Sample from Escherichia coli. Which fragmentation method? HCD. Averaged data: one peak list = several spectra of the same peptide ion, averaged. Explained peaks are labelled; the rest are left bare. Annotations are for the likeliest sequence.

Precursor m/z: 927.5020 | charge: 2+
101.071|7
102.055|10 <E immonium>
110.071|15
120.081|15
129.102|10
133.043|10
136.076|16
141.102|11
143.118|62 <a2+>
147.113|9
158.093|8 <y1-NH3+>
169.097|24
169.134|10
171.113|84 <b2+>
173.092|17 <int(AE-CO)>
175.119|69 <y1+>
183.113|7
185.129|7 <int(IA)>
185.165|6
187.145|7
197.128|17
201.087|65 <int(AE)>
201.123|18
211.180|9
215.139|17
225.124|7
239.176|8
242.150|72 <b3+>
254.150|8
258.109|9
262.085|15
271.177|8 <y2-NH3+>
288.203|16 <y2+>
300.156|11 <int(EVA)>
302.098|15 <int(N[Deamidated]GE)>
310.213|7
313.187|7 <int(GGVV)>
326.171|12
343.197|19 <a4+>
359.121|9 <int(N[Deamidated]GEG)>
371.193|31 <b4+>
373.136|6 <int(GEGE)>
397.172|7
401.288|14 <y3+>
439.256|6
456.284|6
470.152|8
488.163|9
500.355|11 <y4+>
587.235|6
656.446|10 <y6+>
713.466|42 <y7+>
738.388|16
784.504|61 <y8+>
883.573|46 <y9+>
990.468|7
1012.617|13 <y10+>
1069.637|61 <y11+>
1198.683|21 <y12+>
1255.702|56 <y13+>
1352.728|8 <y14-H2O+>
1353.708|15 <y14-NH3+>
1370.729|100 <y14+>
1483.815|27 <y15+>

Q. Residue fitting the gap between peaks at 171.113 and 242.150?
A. Gap: 71.037 | Match: alanine (A) | Residue mass: 71.037

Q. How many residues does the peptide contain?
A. 19 residues in total.

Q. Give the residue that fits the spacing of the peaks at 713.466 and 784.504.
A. The interval measures 71.038 and matches alanine (A), residue mass 71.037.

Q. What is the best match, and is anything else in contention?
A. GIAELN[Deamidated]GEGEVAGGVVILR
Estimated confidence: 99%

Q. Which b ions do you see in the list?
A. b2, b3 and b4.

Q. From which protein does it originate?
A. Cation efflux system protein CusA (cusA, P38054), residues 274 to 292.

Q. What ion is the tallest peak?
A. m/z 1370.729 corresponds to y14+, i.e. the last 14 residues (NGEGEVAGGVVILR), charge 1+.

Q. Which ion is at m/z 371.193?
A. The peak at m/z 371.193 belongs to b4+, i.e. the first 4 residues (GIAE), charge 1+.